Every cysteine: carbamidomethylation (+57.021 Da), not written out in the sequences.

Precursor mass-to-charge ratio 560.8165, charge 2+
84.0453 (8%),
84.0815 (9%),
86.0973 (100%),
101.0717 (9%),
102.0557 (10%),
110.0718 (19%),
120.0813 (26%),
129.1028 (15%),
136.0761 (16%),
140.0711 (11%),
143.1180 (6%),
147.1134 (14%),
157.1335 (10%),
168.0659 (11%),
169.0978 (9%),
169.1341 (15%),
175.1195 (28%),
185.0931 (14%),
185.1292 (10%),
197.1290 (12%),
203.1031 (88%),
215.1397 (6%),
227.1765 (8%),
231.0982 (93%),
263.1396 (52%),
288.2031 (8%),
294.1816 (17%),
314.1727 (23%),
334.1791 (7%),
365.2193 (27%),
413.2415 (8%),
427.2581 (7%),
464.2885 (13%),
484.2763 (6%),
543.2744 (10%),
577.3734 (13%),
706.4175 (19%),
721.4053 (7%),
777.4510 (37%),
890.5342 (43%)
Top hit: TELAELVAFK (high)
Formula: C52H85N11O16
Monoisotopic mass: 1119.6176 Da
Precursor error: +0.8 ppm
Matched intensity: 70%
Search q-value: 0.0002
Protein: Succinyl-diaminopimelate desuccinylase (dapE5, A0ABY3ZD73)
Protein positions: 19-28
Organism: Streptomyces rimosus
Neutral mass: 1119.618 Da
Fragment assignments:
| m/z | ion |
|---|---|
| 147.1134 | y1 |
| 294.1816 | y2 |
| 365.2193 | y3 |
| 464.2885 | y4 |
| 577.3734 | y5 |
| 706.4175 | y6 |
| 777.4510 | y7 |
| 890.5342 | y8 |
| 231.0982 | b2 |
| 129.1028 | y1-H2O |
| 203.1031 | a2 |
| 157.1335 | LA-CO internal |
| 185.1292 | LA internal |
| 314.1727 | ELA internal |
| 413.2415 | AELV internal |
| 427.2581 | LAEL internal |
| 84.0453 | immonium E-H2O |
| 84.0815 | immonium K-NH3 |
| 86.0973 | immonium L/I |
| 102.0557 | immonium E |
| 120.0813 | immonium F |

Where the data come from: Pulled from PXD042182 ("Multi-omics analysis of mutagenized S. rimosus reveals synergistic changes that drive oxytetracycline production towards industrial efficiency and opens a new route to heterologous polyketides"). The material is from Streptomyces rimosus subsp. rimosus. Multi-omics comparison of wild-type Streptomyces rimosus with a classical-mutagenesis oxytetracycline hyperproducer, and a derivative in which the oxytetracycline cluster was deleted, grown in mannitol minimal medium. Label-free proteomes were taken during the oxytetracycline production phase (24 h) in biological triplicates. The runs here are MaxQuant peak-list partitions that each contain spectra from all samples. Experimental condition: material: cells. Protein digestion was performed with trypsin. For these measurements the instrument was Q Exactive HF. Note that fragments of known charge are reported as if singly charged.